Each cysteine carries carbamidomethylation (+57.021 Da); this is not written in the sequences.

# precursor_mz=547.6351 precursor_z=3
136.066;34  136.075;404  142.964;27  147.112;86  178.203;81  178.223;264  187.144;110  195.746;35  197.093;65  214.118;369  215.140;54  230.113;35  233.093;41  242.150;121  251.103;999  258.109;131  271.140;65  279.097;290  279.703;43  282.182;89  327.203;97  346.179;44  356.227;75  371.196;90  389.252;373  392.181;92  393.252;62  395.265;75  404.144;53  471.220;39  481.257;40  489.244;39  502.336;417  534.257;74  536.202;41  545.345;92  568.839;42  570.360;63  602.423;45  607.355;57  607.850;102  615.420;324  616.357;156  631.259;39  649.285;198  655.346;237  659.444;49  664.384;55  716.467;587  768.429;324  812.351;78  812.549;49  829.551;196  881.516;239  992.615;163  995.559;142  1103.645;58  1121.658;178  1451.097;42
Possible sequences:
#1 DYIQEYLTLLK[GG]K	fairly confident
Matched intensity: 63%
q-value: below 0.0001
Protein match: E3 ubiquitin-protein ligase RNF213 (RNF213, Q63HN8)
Interpreted peaks: 136.075: imm. Y | 147.112: y1 | 187.144: int. LT-28 | 215.140: int. LT | 230.113: int. QE-28 | 242.150: int. IQ | 251.103: a2 | 258.109: int. QE | 279.097: b2 | 356.227: int. LK[GG] | 371.196: int. IQE | 389.252: y2 | 392.181: b3 | 502.336: y3 | 534.257: int. YIQE | 570.360: int. TLLK[GG] | 615.420: y4 | 616.357: y9-18^2+ | 649.285: b5 | 716.467: y5 | 812.351: b6 | 829.551: y6 | 992.615: y7 | 1103.645: y8-18 | 1121.658: y8

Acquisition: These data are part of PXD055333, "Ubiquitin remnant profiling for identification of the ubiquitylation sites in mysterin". The sample under study is from Homo sapiens. The sample: strain: HEK293T; material: cells; genotype: mysterin RING finger and RZ finger mutant (H4014N/H4509A) overexpression; extract: K-ε-GG ubiquitin remnant peptide enrichment. The peptides result from digestion with trypsin. Measured on Orbitrap Fusion Lumos (HCD).